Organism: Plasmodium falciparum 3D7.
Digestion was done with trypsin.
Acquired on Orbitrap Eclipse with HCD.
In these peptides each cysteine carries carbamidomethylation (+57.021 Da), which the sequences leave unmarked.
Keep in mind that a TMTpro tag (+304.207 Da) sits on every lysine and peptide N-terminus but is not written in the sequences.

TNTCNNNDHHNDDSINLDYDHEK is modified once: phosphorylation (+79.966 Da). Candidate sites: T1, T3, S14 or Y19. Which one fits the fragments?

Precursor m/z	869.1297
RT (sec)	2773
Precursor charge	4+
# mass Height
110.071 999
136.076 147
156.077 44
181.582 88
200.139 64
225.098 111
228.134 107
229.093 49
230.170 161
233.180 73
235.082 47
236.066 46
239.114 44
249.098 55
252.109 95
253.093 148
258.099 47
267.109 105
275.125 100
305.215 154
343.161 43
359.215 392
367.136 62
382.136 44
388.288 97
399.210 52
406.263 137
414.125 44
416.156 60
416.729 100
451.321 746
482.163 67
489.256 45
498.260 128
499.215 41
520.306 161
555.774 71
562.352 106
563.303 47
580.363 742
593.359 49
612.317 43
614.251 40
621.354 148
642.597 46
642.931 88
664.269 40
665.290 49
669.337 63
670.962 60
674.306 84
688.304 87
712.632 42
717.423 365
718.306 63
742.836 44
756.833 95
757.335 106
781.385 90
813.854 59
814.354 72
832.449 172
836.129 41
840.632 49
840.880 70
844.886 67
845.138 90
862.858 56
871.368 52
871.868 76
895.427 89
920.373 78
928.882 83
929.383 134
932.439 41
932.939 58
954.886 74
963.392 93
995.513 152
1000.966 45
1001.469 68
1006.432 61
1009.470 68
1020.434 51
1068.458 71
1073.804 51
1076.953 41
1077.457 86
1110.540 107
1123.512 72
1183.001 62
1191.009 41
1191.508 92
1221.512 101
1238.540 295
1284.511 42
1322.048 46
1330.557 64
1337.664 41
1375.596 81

Site assignment: S14 (TNTCNNNDHHNDDS[Phospho]INLDYDHEK). Localization to S14 is in line with y5 2+ at 498.260, y5 at 995.513 and y6 at 1110.540; localization to Y19 is not. Placement on S14 fits b3 at 621.354, b10 2+ at 756.833 and b8 at 1238.540; placement on T3 does not. The evidence from b2 at 520.306, b3 at 621.354 and b8 at 1238.540 fits S14 and not T1.

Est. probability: 99%
Marked peaks:
110.071 imm H
136.076 imm Y
200.139 int IN-CO
225.098 int DH-CO
228.134 int IN
229.093 int NN
239.114 int HE-CO
249.098 int HE-H2O
252.109 int HN
253.093 int DH
267.109 int HE
275.125 int HH
305.215 tag ion
343.161 int NLD
359.215 y3 2+
367.136 int NDH
382.136 int DHE
406.263 b1
416.156 int YDH
416.729 y4 2+
451.321 y1
482.163 int HNDD
489.256 y5-H2O 2+
498.260 y5 2+
520.306 b2
555.774 y6 2+
562.352 y2-H2O
580.363 y2
593.359 a3
612.317 y7 2+
621.354 b3
669.337 y8 2+
688.304 b9 2+
717.423 y3
756.833 b10 2+
757.335 b10 2+ 13C
781.385 b4
813.854 b11 2+
814.354 b11 2+ 13C
832.449 y4
862.858 b12-NH3 2+
871.368 b12 2+
871.868 b12 2+ 13C
895.427 b5
920.373 b13-NH3 2+
928.882 b13 2+
929.383 b13 2+ 13C
932.439 y13-H3PO4 2+
932.939 y13-H3PO4 2+ 13C
963.392 b14-H3PO4 2+
995.513 y5
1000.966 y14-H3PO4 2+
1001.469 y14-H3PO4 2+ 13C
1009.470 b6
1076.953 b16-H3PO4 2+
1077.457 b16-H3PO4 2+ 13C
1110.540 y6
1123.512 b7
1191.009 b18-H3PO4 2+
1191.508 b18-H3PO4 2+ 13C
1221.512 b8-NH3
1238.540 b8
1337.664 y8
1375.596 b9